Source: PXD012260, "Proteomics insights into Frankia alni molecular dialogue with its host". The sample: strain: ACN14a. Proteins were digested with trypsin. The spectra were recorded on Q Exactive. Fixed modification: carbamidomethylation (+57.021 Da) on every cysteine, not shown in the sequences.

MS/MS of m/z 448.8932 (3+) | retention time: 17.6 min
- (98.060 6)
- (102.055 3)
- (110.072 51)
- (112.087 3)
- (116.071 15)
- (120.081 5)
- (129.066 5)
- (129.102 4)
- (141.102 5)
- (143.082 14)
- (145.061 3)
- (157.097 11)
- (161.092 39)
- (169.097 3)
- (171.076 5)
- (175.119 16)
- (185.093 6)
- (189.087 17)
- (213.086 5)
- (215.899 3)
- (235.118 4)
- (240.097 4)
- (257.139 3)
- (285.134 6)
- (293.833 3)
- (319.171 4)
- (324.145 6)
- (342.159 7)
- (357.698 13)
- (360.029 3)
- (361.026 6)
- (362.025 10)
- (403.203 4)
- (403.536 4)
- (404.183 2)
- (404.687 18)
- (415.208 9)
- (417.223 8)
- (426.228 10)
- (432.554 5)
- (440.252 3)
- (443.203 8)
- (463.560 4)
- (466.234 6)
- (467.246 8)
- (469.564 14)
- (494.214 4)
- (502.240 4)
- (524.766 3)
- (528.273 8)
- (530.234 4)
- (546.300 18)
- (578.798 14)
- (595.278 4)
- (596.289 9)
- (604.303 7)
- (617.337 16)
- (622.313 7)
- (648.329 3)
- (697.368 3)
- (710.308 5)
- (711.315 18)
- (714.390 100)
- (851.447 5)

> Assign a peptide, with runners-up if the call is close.
TSTGFHPAGGASVR
Conf.: 0.99
Competing matches: -

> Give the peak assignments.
{"110.072": "H immonium", "112.087": "R-NH3 immonium", "120.081": "F immonium", "129.066": "internal-AG", "141.102": "internal-PA-CO", "161.092": "a2", "169.097": "internal-PA", "171.076": "b2-H2O", "175.119": "y1", "189.087": "b2", "235.118": "internal-HP", "257.139": "internal-FH-CO", "285.134": "internal-FH", "357.698": "y8 2+", "415.208": "y13 3+", "417.223": "y9-H2O 2+", "426.228": "y9 2+", "443.203": "internal-TGFH", "528.273": "y11 2+", "546.300": "y6", "578.798": "y12 2+", "617.337": "y7", "622.313": "y13 2+", "697.368": "y8-NH3", "714.390": "y8", "851.447": "y9"}